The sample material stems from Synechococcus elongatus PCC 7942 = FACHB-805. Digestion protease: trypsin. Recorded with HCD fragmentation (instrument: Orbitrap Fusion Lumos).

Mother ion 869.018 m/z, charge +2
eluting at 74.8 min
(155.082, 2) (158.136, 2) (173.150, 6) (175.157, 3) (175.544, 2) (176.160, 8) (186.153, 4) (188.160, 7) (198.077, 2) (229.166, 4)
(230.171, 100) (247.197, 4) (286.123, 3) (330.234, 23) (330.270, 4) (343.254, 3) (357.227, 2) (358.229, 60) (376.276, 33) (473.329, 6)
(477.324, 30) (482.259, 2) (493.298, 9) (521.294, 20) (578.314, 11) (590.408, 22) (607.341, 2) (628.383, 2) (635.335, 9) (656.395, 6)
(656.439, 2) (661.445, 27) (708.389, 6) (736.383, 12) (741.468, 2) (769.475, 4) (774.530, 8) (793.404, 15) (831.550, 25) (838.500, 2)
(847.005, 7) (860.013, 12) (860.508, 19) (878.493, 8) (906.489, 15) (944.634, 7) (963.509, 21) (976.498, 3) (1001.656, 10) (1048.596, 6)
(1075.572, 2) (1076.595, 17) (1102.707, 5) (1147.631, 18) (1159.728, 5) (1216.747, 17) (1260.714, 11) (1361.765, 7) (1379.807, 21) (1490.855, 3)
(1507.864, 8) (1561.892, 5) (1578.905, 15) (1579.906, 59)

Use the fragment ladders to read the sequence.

The precursor has m/z 869.018 and charge 2+, which gives a neutral mass of 1736.021 Da.

y fragments, read from the C-terminus, starting with one water and one proton (19.018):
y1 376.276: +357.258 = K(+229.16)
y2 477.324: +101.048 = T
y3 590.408: +113.084 = L/I
y4 661.445: +71.037 = A
y5 774.530: +113.085 = L/I
y6 831.550: +57.020 = G
y7 944.634: +113.084 = L/I
y8 1001.656: +57.022 = G
y9 1102.707: +101.051 = T
y10 1159.728: +57.021 = G
y11 1216.747: +57.019 = G
y12 1379.807: +163.060 = Y
From the end of the y ladder to the whole peptide (MH+): 357.22 = Q with the terminal +229.16

From a start of one proton (1.007), the b ions read from the N-terminal end:
b1 358.229: +357.222 = Q with the terminal +229.16
b2 521.294: +163.065 = Y
b3 578.314: +57.020 = G
b4 635.335: +57.021 = G
b5 736.383: +101.048 = T
b6 793.404: +57.021 = G
b7 906.489: +113.085 = L/I
b8 963.509: +57.020 = G
b9 1076.595: +113.086 = L/I
b10 1147.631: +71.036 = A
b11 1260.714: +113.083 = L/I
b12 1361.765: +101.051 = T
Last b -> MH+ - H2O (whole peptide): 357.25 = K(+229.16)

Record: peptide (tmt)-QYGGTGLGLALTK(tmt), matched; mass 1736.024 Da, calculated. Telling L from I takes more than these masses.

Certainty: confident
Fragment matches: 230.171 -> intact tag, 330.234 -> a1, 358.229 -> b1, 376.276 -> y1, 477.324 -> y2, 493.298 -> a2, 521.294 -> b2, 578.314 -> b3, 590.408 -> y3, 607.341 -> a4, 635.335 -> b4, 661.445 -> y4, 708.389 -> a5, 736.383 -> b5, 774.530 -> y5, 793.404 -> b6, 831.550 -> y6, 860.013 -> precursor-H2O(2+), 860.508 -> precursor-NH3(2+), 878.493 -> a7, 906.489 -> b7, 944.634 -> y7, 963.509 -> b8, 1001.656 -> y8, 1048.596 -> a9, 1076.595 -> b9, 1102.707 -> y9, 1147.631 -> b10, 1159.728 -> y10, 1216.747 -> y11, 1260.714 -> b11, 1361.765 -> b12, 1379.807 -> y12